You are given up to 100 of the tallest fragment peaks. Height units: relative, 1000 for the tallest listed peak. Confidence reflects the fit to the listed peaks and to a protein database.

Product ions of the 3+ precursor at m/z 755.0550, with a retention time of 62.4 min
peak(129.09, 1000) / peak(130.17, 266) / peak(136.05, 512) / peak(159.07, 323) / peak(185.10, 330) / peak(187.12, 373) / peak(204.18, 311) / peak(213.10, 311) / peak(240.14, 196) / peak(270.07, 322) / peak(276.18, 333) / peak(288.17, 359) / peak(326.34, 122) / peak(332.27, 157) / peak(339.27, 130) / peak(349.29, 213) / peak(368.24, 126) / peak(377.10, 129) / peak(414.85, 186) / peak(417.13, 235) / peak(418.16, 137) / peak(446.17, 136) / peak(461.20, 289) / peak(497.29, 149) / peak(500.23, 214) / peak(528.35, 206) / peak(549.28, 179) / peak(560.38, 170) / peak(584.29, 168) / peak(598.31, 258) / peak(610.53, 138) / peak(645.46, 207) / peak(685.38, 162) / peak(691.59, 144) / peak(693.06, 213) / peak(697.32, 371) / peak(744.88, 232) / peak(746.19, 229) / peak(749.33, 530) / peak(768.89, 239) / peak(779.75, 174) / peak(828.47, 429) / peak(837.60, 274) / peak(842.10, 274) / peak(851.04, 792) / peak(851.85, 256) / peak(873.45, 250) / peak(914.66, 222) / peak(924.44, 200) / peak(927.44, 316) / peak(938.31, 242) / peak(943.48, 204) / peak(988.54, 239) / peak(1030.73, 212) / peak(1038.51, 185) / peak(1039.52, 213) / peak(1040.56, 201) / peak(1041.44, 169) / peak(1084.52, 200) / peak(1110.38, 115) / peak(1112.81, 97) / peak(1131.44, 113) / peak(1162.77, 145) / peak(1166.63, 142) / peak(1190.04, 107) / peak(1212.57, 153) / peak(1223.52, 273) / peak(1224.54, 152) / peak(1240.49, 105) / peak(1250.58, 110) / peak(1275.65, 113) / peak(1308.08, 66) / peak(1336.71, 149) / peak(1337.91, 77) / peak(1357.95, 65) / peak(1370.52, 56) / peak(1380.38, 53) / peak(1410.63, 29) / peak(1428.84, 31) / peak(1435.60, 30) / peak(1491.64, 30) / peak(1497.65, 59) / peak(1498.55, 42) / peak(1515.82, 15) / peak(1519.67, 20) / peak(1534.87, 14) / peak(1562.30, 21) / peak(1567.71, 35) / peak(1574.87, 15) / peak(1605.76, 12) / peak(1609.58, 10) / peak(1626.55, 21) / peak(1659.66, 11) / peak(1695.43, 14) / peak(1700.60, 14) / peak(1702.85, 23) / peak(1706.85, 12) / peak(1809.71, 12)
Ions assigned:
- 204.18: y2
- 332.27: y3
- 461.20: y4
- 560.38: y5
- 697.32: y6
- 349.29: y6++
- 828.47: y7
- 414.85: y7++
- 927.44: y8
- 549.28: y10++
- 1212.57: y11
- 744.88: y13++
- 497.29: y13+++
- 851.04: y15++
- 610.53: y16+++
- 988.54: y17++
- 1039.52: y18++
- 693.06: y18+++
- 187.12: b2
- 288.17: b3
- 938.31: b8
- 1166.63: b10
- 1223.52: b11
- 1336.71: b12
- 1435.60: b13
- 129.09: y1-H2O
- 842.10: y15-H2O++
- 270.07: b3-H2O
- 417.13: b4-H2O
- 159.07: a2
- 749.33: precursor-H2O+++
- 136.05: Y immonium
- 1224.54: b11 13C
- 1337.91: b12 13C
Best match: DATFKPDYLDGLVMHVEKGK
Match probability: 99%
Formula: C102H159N25O31S | Monoisotopic mass: 2262.1355 Da | Share of listed intensity explained: 54% | Precursor neutral mass: 2262.143 Da | Residues the ladder does not order: D1-A2, P6-D7, G19-K20

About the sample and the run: The digesting enzyme was trypsin. Note that the data were acquired on Orbitrap Fusion with HCD fragmentation. Fragments were measured at unit resolution, so match them within 0.5 m/z.